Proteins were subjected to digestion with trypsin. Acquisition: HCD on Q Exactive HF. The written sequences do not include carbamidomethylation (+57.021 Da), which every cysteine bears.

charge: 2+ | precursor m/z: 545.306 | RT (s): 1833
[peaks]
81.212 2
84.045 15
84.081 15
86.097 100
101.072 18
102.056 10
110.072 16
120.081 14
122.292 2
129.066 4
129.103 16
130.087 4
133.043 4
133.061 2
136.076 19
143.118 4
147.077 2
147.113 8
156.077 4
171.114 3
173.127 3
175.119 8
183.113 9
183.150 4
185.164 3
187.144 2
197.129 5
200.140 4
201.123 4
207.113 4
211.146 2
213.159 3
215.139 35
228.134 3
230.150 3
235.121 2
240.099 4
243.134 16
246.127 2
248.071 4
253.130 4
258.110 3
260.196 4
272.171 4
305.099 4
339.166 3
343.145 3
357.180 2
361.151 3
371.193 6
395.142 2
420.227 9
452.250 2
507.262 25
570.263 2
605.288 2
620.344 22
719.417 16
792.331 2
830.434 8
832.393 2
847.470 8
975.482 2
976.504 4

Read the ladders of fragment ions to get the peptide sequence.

The neutral mass calculated from the precursor m/z 545.306 and charge 2+ is 1088.597 Da.

Reading from the C-terminal end, the y series starts at water plus a proton (19.018):
y1 147.113: +128.095 = K
y2 260.196: +113.083 = L/I
y3 420.227: +160.031 = C(+57.02)
y4 507.262: +87.035 = S
y5 620.344: +113.082 = L/I
y6 719.417: +99.073 = V
y7 847.470: +128.053 = Q
y8 976.504: +129.034 = E
Spacing between the final y ion and MH+: 113.10 = L/I

From a start of one proton (1.007), the b ions read from the N-terminal end:
b2 243.134: +242.127 = a gap consistent with E + L/I, or K + N
b3 371.193: +128.059 = Q

Peptide: IEQVLSCLK | calculated mass: 1088.590 Da. The masses do not tell L from I, so that choice is not read from the ladders.

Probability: 0.99
Peak annotations: 84.045 = E-H2O immonium, 84.081 = K-NH3 immonium, 86.097 = L/I immonium, 101.072 = Q immonium, 102.056 = E immonium, 129.103 = y1-H2O, 130.087 = y1-NH3, 133.043 = C(cam) immonium, 147.113 = y1, 173.127 = int LS-CO, 183.113 = int LS-H2O, 185.164 = int VL-CO, 200.140 = int QV-CO, 201.123 = int LS, 213.159 = int VL, 215.139 = a2, 228.134 = int QV, 240.099 = int EQ-H2O, 243.134 = b2, 248.071 = int SC, 258.110 = int EQ, 260.196 = y2, 343.145 = int LSC-H2O, 361.151 = int LSC, 371.193 = b3, 420.227 = y3, 452.250 = b4-H2O, 507.262 = y4, 620.344 = y5, 719.417 = y6, 830.434 = y7-NH3, 847.470 = y7, 976.504 = y8